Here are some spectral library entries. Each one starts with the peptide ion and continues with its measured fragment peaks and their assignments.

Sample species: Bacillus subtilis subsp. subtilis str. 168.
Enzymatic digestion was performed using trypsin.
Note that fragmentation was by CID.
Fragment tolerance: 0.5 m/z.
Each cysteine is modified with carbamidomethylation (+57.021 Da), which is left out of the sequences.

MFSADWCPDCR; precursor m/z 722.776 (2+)
{251.17, 100} [a(2)]
{279.04, 92} [b(2)]
{335.21, 252} [y(2)]
{336.22, 25}
{348.18, 52} [b(3)-18]
{366.12, 58} [b(3)]
{393.30, 21}
{419.19, 45} [b(4)-18]
{421.29, 37}
{437.33, 30} [b(4)]
{442.15, 76}
{463.23, 29}
{476.29, 20}
{477.21, 26}
{534.14, 99} [b(5)-18]
{547.22, 999} [y(4)]
{548.28, 65} [y(4) isotope]
{552.17, 194} [b(5)]
{558.25, 49}
{573.26, 49}
{574.57, 113}
{583.82, 111} [y(9)(2+)]
{588.53, 20}
{602.26, 27}
{620.30, 46}
{633.25, 25}
{657.39, 105} [y(10)(2+)]
{662.39, 23}
{678.62, 24}
{687.48, 663}
{688.19, 25}
{692.35, 42}
{694.31, 62}
{698.73, 29}
{704.57, 81}
{705.29, 58}
{707.27, 812} [y(5)]
{708.35, 79} [y(5) isotope]
{710.33, 30} [a(6)]
{712.40, 27}
{713.85, 356} [parent-18(2+)]
{738.34, 170} [b(6)]
{780.12, 23}
{816.05, 70}
{853.37, 31}
{862.32, 32}
{870.24, 45}
{880.35, 224} [b(7)-18]
{881.27, 20}
{893.38, 626} [y(6)]
{894.45, 64} [y(6) isotope]
{898.32, 389} [b(7)]
{899.34, 32} [b(7) isotope]
{922.90, 40}
{1008.39, 473} [y(7)]
{1009.35, 52} [y(7) isotope]
{1079.52, 191} [y(8)]
{1080.62, 20} [y(8) isotope]
{1092.38, 31} [b(9)-18]
{1110.37, 134} [b(9)]
{1166.47, 452} [y(9)]
{1167.50, 60} [y(9) isotope]
{1252.49, 28} [b(10)-18]
{1270.46, 34} [b(10)]
Confidence in the match: confident